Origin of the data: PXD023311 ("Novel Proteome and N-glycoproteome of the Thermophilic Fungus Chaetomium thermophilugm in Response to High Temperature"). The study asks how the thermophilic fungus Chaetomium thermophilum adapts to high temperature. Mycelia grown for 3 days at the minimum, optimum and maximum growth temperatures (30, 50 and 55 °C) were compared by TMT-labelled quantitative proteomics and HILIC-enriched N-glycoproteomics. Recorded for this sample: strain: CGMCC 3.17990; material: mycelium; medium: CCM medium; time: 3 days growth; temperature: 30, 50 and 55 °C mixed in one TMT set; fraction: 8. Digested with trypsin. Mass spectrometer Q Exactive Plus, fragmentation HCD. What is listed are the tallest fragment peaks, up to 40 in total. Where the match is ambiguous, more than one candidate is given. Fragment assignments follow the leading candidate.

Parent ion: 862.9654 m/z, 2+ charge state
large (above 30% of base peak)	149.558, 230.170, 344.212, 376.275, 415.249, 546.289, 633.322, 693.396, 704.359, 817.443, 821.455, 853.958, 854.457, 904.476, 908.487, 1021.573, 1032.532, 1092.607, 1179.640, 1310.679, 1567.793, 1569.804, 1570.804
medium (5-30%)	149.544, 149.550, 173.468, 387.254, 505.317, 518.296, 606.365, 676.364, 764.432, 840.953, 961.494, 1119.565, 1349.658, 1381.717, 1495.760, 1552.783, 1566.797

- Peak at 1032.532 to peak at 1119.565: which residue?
  For a gap of 87.033, the match is serine (S), with residue mass 87.032.

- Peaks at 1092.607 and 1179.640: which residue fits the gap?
  Gap: 87.033 | Match: serine (S) | Residue mass: 87.032

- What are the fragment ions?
  230.17 → cleaved tag
344.21 → b1
376.28 → y1
387.25 → a2
415.25 → b2
505.32 → y2
518.30 → a3
546.29 → b3
606.37 → y3
633.32 → b4
676.36 → y4-NH3
693.40 → y4
704.36 → b5
764.43 → y5
817.44 → b6
821.46 → y6
853.96 → precursor-H2O 2+
854.46 → precursor-NH3 2+
904.48 → b7
908.49 → y7
961.49 → b8
1021.57 → y8
1032.53 → b9
1092.61 → y9
1119.57 → b10
1179.64 → y10
1310.68 → y11
1349.66 → b12
1381.72 → y12

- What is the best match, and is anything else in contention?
  [TMT6plex]-NAMSALSGASTEK[TMT6plex]
ID confidence: 99%

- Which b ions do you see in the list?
  b1, b2, b3, b4, b5, b6, b7, b8, b9, b10 and b12.

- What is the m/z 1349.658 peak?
  m/z 1349.658 is labelled b12, which refers to the first 12 residues (NAMSALSGASTE), charge 1+.

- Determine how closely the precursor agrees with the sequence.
  Calculation gives m/z 862.9663, hence an error of -1.0 ppm.